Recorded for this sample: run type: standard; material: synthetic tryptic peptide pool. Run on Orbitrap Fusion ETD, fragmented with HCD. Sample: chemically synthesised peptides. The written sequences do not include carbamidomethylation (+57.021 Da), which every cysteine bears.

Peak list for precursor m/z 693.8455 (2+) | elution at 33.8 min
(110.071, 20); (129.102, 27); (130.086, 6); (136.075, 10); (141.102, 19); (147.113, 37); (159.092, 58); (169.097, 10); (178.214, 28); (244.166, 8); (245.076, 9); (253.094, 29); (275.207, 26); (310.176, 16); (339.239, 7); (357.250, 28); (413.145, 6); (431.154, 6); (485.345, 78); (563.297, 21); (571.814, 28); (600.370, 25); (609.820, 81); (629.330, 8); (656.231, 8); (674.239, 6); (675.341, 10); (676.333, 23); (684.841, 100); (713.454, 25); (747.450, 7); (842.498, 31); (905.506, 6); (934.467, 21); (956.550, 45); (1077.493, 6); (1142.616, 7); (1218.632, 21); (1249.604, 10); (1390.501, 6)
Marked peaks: 147.11 [y1]; 275.21 [y2]; 485.35 [y4]; 600.37 [y5]; 713.45 [y6]; 842.50 [y7]; 956.55 [y8]; 1142.62 [y9]; 571.81 [y9 2+]; 629.33 [y10 2+]; 245.08 [b2]; 431.15 [b3]; 674.24 [b5]; 129.10 [y1-H2O]; 130.09 [y1-NH3]; 563.30 [y9-NH3 2+]; 413.15 [b3-H2O]; 656.23 [b5-H2O]; 684.84 [precursor-H2O 2+]; 339.24 [PIK internal]; 159.09 [W immonium]
Suggested sequence: EDWNEIDPIKK
Probability correct: 0.90
PTMs: none
Formula: C62H95N15O21
Backbone bonds with an ion: 9 of 10
Neutral mass: 1385.676 Da
Order taken from the database: P8-I9